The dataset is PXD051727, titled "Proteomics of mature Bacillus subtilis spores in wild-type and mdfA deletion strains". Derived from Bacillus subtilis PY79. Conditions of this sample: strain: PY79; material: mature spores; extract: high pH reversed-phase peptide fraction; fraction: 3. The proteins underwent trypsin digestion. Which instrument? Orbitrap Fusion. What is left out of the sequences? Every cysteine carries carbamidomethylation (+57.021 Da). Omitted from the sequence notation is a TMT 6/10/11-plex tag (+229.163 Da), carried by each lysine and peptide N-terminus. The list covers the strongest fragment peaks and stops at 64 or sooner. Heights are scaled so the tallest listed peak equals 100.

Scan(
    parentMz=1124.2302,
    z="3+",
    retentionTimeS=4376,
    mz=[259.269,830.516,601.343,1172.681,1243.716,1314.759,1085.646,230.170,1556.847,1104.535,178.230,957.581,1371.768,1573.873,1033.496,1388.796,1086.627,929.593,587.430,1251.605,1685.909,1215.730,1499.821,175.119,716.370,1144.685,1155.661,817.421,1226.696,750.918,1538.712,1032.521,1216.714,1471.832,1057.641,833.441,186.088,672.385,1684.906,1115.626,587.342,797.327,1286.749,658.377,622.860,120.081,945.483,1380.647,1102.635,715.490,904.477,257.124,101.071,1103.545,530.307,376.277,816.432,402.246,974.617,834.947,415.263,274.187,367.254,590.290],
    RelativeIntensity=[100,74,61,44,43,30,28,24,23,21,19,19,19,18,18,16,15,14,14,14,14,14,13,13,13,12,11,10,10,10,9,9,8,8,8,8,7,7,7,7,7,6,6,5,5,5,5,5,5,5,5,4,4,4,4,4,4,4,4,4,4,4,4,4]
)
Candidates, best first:
1) KQN(deam)QQSAAGQGQFGTEFASETN(deam)AQQVR	speculative
2) KQNQQSAAGQGQFGTEFASETN(deam)AQQVR at M+1	speculative
3) KQNQQSAAGQ(deam)GQFGTEFASETN(deam)AQQVR	speculative
4) KQNQQSAAGQGQ(deam)FGTEFASETN(deam)AQQVR	speculative
Protein: Small, acid-soluble spore protein gamma-type (sspE, P07784)
Residues: 17-43
Observed mass: 3369.669 Da
Peak assignments, assuming the first:
830.516 → b_3
601.343 → y_5
230.170 → tag ion
1104.535 → y_10
1033.496 → y_9
1086.627 → b_5
587.430 → b_1
1251.605 → y_11
1685.909 → b_12
175.119 → y_1
716.370 → y_6
1155.661 → b_6-H2O
817.421 → y_7
1226.696 → b_7-H2O
750.918 → b_10 2+
1538.712 → y_14
587.342 → b_6 2+
658.377 → b_8 2+
622.860 → b_7 2+
120.081 → immonium F
1380.647 → y_12
715.490 → b_2
257.124 → internal AGQ
101.071 → immonium Q
530.307 → y_4
402.246 → y_3
834.947 → b_12-NH3 2+
274.187 → y_2